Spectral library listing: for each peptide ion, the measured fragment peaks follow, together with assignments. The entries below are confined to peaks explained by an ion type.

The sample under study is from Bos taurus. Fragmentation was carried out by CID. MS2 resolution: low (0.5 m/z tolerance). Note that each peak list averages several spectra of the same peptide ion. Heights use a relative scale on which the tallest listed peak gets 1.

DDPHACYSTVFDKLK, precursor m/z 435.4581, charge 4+
• {203.10, 0.03} a2
• {231.10, 0.06} b2
• {325.90, 0.02} y5^2
• {469.60, 0.04} y8^2
• {504.00, 1.00} y13^3
• {650.50, 0.03} y5
Assignment confidence: confident, 99%

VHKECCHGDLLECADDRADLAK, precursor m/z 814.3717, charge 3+
• {237.20, 0.05} b2
• {331.40, 0.04} y3
• {673.50, 0.07} y6
• {717.10, 0.06} y13^2
• {736.00, 0.20} y20^3
• {781.60, 0.34} y21^3
• {788.60, 0.07} y7
• {803.10, 0.21} y15^2
• {871.40, 0.04} y16^2
• {885.10, 0.07} b16^2
• {923.00, 0.04} y17^2
• {974.50, 0.16} y9 or y18^2
• {1009.60, 0.03} b9
• {1030.20, 0.22} y19-H2O^2
• {1038.90, 0.42} y19^2
• {1055.90, 0.19} b19^2
• {1077.50, 0.05} y10
• {1094.30, 0.16} y20-H2O^2
• {1103.30, 1.00} y20^2
• {1112.80, 0.06} b20^2
• {1148.30, 0.19} b21^2
• {1206.60, 0.03} y11
Assignment confidence: confident, 99%